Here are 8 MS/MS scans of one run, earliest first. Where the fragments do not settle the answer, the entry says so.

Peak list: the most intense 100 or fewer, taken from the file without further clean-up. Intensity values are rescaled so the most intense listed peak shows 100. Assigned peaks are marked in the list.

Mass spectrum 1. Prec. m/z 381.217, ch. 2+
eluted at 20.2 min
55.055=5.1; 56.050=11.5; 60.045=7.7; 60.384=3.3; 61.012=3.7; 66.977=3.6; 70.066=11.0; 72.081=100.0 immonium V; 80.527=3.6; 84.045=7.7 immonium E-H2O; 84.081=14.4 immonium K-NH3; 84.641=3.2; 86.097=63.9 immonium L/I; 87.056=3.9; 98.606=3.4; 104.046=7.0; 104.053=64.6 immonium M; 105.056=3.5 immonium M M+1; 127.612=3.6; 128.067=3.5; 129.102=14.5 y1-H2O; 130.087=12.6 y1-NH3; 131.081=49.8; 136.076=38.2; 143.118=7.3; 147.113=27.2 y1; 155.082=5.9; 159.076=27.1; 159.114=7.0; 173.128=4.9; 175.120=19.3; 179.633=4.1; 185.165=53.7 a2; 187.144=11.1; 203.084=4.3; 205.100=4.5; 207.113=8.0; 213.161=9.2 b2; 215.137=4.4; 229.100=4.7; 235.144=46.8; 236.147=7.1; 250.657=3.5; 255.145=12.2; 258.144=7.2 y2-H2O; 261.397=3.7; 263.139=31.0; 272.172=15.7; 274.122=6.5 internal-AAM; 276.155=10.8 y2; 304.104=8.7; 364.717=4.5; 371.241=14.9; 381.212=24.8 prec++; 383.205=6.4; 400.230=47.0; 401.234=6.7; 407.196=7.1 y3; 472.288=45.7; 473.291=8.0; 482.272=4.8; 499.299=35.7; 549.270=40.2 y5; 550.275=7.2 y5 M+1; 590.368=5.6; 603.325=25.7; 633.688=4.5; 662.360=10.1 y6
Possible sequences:
1. VIAAMEK (80%)
2. something else (20%)

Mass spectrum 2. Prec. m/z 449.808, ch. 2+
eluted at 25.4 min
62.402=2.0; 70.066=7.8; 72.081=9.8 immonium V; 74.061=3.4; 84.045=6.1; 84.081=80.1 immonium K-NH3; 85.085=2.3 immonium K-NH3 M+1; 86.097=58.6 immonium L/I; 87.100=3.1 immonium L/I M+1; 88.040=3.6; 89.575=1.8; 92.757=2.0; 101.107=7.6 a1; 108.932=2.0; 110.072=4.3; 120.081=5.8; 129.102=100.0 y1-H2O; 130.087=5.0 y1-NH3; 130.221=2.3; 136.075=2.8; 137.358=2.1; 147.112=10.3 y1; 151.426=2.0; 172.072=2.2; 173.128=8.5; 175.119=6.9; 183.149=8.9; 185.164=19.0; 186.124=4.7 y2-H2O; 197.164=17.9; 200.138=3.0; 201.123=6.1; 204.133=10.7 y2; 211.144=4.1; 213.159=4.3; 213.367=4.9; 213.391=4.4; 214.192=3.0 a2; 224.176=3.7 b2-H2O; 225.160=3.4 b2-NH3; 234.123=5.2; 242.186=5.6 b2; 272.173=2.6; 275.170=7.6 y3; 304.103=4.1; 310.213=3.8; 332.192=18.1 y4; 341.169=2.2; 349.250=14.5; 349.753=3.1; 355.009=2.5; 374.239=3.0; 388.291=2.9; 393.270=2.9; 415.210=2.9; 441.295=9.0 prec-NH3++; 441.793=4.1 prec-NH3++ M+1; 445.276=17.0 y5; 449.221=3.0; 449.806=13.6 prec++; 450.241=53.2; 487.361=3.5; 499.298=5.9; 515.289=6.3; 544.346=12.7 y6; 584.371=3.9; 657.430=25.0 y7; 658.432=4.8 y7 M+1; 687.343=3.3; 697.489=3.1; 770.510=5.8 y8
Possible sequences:
1. KILVIGAGK (98%)
Formula: C42H79N11O10; Bonds covered: 8 of 8

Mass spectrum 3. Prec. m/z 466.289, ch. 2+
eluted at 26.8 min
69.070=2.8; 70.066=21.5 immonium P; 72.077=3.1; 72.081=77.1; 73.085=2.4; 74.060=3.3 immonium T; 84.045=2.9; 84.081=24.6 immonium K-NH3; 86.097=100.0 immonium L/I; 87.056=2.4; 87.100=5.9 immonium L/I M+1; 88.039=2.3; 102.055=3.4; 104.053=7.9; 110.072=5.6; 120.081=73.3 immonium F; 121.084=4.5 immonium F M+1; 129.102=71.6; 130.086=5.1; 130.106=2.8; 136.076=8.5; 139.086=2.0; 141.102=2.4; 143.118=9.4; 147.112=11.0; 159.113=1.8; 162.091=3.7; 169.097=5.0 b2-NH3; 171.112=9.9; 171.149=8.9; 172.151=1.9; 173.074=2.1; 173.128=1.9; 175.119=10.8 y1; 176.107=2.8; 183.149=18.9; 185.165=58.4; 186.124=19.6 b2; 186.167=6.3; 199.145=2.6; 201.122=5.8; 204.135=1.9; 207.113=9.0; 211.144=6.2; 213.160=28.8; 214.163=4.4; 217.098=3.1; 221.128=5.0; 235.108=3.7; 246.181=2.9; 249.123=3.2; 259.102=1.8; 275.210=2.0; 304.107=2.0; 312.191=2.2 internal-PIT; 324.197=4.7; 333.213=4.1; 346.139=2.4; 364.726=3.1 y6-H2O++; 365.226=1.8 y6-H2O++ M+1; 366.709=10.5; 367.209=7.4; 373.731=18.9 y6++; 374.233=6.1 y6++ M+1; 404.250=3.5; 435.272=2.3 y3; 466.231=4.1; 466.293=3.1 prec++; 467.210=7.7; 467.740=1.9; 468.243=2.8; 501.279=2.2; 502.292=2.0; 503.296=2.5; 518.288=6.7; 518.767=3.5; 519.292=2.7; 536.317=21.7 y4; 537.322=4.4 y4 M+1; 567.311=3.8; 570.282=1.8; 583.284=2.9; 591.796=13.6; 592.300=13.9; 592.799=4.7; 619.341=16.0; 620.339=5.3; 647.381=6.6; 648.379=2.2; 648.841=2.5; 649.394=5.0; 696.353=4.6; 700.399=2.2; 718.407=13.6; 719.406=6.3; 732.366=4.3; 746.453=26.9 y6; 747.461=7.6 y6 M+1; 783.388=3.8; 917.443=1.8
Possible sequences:
1. GKPITFIR (55%)
2. something else (45%)

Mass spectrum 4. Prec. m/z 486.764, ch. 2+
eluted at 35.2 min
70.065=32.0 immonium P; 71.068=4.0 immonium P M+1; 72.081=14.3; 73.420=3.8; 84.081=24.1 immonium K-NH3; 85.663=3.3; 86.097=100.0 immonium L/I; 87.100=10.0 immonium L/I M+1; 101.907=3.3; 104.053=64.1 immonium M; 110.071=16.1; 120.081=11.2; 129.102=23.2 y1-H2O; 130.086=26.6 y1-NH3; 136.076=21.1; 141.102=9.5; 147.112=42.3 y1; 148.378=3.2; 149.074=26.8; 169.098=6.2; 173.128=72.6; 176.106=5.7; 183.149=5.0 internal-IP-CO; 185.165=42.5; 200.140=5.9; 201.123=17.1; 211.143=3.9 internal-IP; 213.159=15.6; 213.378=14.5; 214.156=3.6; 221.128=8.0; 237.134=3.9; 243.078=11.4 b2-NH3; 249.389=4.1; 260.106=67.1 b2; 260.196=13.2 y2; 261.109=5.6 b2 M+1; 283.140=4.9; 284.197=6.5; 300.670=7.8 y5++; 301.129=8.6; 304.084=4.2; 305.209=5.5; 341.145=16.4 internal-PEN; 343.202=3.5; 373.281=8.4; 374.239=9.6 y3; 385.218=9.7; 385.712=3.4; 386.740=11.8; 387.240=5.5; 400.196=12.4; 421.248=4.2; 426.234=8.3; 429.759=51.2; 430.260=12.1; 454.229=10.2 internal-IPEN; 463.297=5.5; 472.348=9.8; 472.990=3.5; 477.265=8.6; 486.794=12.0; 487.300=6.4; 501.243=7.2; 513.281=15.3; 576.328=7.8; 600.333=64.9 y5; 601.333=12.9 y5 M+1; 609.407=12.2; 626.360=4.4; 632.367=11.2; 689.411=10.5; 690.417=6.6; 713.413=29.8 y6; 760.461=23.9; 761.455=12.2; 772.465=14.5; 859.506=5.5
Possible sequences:
1. MQIPENIK (90%)
Formula: C42H73N11O13S; Bonds covered: 5 of 7

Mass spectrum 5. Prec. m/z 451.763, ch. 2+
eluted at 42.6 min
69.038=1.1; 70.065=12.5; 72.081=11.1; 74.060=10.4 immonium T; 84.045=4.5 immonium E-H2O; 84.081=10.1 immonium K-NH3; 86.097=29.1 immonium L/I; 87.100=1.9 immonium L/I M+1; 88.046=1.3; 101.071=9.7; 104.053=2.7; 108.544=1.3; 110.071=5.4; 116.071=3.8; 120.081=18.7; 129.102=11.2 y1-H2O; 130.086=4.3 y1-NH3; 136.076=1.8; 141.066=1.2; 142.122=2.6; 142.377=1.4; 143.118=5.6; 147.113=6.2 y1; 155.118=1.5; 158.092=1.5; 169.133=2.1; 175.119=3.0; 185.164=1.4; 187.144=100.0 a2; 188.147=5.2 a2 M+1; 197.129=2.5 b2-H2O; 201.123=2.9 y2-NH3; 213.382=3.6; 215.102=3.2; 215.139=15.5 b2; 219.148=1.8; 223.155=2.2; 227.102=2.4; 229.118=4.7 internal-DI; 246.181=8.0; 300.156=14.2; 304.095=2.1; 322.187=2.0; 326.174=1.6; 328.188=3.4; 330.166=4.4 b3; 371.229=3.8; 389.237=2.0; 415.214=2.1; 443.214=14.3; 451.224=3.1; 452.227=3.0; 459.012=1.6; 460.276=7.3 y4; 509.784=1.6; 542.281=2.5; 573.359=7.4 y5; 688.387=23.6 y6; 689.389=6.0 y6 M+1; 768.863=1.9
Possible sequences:
1. LTDIELAK (70%)
2. something else (30%)

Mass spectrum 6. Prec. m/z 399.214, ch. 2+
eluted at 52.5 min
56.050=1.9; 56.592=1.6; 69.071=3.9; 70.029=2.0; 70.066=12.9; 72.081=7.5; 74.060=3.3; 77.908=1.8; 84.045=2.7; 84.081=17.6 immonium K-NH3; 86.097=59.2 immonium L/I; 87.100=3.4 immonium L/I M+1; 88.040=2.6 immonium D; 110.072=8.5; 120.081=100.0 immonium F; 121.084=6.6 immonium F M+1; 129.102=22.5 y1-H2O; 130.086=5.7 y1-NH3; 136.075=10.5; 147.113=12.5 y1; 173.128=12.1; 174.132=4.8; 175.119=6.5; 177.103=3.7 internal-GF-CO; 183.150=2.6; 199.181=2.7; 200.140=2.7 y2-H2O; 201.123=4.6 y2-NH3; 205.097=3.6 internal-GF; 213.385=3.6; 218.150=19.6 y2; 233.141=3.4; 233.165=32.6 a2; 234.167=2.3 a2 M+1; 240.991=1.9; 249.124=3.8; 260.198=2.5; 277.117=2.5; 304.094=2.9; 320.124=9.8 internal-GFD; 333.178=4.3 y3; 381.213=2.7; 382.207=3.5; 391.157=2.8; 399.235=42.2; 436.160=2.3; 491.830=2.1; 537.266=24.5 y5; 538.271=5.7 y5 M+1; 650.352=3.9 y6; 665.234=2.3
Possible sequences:
1. FLGFDAK (90%)
Formula: C39H56N8O10; Bonds covered: 5 of 6

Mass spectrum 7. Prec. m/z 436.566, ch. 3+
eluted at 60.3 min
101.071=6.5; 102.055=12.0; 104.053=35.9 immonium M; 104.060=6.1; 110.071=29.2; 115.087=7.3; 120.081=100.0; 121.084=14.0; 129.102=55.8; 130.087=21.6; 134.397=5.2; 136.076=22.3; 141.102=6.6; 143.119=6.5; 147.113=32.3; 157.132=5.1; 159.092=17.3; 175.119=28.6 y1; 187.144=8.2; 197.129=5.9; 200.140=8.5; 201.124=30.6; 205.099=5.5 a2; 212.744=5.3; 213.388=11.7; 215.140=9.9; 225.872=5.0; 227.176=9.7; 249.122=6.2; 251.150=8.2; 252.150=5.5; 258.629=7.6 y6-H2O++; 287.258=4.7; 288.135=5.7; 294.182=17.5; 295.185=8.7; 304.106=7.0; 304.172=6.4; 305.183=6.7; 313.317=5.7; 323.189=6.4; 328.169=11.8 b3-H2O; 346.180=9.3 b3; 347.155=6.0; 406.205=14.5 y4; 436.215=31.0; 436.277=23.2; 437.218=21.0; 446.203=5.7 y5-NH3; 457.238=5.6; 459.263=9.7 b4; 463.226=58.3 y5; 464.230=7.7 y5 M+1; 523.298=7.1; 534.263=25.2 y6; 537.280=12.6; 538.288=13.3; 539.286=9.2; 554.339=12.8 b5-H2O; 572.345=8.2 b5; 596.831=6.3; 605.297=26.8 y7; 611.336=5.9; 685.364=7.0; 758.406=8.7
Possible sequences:
1. MTLLLMAAGSGSR (99%)
Formula: C54H98N16O17S2; Bonds covered: 8 of 12

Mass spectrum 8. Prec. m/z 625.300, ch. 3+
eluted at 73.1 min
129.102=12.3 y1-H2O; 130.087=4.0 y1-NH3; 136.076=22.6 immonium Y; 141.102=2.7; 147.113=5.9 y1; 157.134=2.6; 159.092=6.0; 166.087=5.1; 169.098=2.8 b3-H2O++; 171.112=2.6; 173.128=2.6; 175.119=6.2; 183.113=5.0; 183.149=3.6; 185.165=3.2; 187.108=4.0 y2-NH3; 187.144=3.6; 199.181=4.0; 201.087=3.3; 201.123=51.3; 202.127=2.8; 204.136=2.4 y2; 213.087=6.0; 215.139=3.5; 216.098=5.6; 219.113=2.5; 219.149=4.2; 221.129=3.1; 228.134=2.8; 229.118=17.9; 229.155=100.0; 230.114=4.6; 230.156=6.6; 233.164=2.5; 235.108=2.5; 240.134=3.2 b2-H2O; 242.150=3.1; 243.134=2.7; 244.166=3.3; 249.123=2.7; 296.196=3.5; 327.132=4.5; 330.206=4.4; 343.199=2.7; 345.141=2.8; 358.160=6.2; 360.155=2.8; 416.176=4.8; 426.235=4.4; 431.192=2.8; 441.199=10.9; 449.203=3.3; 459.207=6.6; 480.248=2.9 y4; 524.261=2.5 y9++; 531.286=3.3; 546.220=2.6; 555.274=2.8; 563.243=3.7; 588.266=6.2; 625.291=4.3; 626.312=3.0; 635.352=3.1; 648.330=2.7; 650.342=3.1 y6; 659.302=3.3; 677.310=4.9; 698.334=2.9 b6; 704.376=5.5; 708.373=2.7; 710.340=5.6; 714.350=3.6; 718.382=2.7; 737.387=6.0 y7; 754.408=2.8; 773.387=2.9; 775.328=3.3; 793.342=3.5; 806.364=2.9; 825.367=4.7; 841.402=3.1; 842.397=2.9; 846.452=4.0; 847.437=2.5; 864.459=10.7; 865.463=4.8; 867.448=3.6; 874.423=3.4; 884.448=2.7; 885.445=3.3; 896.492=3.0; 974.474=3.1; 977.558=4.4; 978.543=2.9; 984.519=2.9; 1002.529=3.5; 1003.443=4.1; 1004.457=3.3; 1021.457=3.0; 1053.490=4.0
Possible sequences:
1. KEPDEVEFYSGIFEGK (70%)
2. something else (30%)

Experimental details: The sample was sourced from Maribacter sp. MAR_2009_72. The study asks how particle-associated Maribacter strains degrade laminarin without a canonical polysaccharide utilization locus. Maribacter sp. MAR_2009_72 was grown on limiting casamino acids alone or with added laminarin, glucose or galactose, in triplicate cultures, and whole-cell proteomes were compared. Sample details: strain: MAR_2009_72 (DSM 29384); material: cells; medium: HaHa_100V with 0.3 g/L casamino acids; treatment: galactose; dose: 2 g/L; time: harvest at OD600 0.25. Protease used: trypsin. The spectra come from Q Exactive HF, and fragmentation was by HCD.